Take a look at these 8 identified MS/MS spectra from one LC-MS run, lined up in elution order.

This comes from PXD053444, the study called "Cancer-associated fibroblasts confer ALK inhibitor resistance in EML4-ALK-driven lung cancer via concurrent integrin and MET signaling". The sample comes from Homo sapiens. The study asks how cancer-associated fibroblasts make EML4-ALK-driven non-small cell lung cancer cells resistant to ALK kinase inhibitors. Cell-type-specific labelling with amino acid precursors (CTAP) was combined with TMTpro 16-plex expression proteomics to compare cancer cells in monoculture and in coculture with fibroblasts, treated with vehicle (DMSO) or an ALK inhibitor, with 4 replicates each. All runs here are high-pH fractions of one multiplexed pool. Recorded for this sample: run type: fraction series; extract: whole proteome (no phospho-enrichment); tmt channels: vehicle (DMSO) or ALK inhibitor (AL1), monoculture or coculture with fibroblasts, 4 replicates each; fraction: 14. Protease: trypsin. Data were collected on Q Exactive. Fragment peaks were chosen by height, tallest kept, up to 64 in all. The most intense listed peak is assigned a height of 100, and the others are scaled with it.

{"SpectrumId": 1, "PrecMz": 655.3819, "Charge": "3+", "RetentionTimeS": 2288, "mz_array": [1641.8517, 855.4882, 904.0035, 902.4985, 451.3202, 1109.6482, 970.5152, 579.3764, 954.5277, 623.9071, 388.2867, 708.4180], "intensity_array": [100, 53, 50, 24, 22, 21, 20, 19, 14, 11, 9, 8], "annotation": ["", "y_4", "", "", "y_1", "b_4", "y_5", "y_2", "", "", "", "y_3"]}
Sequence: [TMTpro]-K[TMTpro]QEDFEQK[TMTpro] 0.99
PTMs: a TMTpro tag on the N-terminus, a TMTpro tag on K1 and a TMTpro tag on K8 | Explained intensity: 41% | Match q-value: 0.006 | Species: Homo sapiens | Neutral mass: 1963.124 Da

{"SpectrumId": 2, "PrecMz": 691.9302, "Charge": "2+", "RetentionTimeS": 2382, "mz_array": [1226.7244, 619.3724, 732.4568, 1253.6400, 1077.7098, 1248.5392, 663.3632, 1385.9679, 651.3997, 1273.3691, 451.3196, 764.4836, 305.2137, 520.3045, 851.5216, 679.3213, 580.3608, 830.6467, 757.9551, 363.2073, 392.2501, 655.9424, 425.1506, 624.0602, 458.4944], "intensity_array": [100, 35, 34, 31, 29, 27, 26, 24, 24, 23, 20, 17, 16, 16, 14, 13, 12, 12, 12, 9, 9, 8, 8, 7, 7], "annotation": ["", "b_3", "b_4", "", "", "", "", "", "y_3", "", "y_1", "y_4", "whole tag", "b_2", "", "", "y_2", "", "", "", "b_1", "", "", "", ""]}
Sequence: [TMTpro]-SQVIAEK[TMTpro] 0.99
PTMs: a TMTpro tag on the N-terminus and a TMTpro tag on K7 | Explained intensity: 34% | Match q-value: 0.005 | Species: Homo sapiens | Neutral mass: 1381.846 Da

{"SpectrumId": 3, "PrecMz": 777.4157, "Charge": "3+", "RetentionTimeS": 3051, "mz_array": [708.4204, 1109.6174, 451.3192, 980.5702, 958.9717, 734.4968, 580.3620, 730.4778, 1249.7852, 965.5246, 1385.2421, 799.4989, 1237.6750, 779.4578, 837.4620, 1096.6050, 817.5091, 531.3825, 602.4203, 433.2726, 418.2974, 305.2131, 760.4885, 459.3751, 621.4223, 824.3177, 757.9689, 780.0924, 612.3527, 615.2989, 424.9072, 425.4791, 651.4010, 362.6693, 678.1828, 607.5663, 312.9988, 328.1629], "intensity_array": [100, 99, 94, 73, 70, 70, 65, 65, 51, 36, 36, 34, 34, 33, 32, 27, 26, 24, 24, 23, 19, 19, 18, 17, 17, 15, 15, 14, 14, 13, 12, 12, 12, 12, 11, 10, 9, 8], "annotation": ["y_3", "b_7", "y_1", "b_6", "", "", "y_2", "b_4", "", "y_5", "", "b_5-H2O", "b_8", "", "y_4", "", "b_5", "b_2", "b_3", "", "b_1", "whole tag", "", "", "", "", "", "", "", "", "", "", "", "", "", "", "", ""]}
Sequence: [TMTpro]-LLAQSYEQQQEQEK[TMTpro] 0.90
PTMs: a TMTpro tag on the N-terminus and a TMTpro tag on K14 | Explained intensity: 59% | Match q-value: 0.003 | Species: Homo sapiens | Neutral mass: 2329.225 Da

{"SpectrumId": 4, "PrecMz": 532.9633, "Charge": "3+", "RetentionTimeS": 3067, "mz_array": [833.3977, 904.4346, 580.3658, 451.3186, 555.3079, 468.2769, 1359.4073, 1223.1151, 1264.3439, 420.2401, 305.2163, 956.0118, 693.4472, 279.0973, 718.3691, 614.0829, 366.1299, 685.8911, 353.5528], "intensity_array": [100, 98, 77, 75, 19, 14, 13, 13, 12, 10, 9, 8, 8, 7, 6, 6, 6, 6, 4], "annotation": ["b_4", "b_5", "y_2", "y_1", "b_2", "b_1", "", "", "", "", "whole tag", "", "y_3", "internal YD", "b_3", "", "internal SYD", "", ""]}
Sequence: [TMTpro]-YSYDALEK[TMTpro] 0.99
PTMs: a TMTpro tag on the N-terminus and a TMTpro tag on K8 | Explained intensity: 85% | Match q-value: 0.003 | Species: Homo sapiens | Neutral mass: 1595.868 Da

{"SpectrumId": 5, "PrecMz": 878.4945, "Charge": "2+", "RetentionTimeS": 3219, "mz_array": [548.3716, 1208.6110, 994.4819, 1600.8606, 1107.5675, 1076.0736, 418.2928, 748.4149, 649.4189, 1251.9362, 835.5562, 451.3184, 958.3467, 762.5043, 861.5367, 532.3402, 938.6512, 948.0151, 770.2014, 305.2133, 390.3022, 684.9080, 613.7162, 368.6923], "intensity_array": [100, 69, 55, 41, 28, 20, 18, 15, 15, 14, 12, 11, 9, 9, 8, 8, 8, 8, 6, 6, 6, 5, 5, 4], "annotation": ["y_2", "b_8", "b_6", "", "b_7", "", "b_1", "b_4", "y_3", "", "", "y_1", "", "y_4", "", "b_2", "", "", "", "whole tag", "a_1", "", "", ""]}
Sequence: [TMTpro]-LNSEMDITPK[TMTpro] 0.99
PTMs: a TMTpro tag on the N-terminus and a TMTpro tag on K10 | Explained intensity: 71% | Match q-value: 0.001 | Species: Homo sapiens | Neutral mass: 1754.974 Da

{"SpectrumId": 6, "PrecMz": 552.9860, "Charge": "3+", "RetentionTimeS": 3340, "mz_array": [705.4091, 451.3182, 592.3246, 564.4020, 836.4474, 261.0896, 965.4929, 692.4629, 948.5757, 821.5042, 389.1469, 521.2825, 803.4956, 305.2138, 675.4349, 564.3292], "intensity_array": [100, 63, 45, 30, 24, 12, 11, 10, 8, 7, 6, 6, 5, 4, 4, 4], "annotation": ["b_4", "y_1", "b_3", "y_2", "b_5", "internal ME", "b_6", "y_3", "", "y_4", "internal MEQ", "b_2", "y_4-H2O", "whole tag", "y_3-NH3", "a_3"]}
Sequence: [TMTpro]-SEAIMEQLK[TMTpro] 0.99
PTMs: a TMTpro tag on the N-terminus and a TMTpro tag on K9 | Explained intensity: 98% | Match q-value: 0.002 | Species: Homo sapiens | Neutral mass: 1655.936 Da

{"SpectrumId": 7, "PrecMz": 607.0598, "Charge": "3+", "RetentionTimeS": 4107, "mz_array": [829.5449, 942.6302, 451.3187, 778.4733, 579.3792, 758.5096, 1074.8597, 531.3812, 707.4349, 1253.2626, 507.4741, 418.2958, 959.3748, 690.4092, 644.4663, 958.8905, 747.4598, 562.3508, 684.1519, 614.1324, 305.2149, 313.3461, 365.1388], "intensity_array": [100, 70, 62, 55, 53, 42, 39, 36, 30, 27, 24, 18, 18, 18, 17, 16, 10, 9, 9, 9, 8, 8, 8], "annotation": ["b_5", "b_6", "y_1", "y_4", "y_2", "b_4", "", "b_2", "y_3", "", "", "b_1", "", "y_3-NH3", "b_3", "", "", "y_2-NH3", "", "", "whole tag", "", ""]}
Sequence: [TMTpro]-IILNALVAQQK[TMTpro] 0.99
PTMs: a TMTpro tag on the N-terminus and a TMTpro tag on K11 | Explained intensity: 75% | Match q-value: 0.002 | Species: Homo sapiens | Neutral mass: 1818.158 Da

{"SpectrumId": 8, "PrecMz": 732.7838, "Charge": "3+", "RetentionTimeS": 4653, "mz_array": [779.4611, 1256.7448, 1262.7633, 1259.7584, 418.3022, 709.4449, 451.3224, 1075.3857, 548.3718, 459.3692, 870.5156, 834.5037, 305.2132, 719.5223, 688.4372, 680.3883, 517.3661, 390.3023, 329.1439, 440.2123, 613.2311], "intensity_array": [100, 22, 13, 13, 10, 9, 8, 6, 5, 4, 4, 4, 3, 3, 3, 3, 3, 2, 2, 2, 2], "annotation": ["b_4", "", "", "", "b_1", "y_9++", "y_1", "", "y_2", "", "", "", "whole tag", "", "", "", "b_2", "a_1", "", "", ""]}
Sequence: [TMTpro]-IVFDPRYLLLNPK[TMTpro] 0.90
PTMs: a TMTpro tag on the N-terminus and a TMTpro tag on K13 | Explained intensity: 64% | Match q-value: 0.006 | Species: Homo sapiens | Neutral mass: 2195.330 Da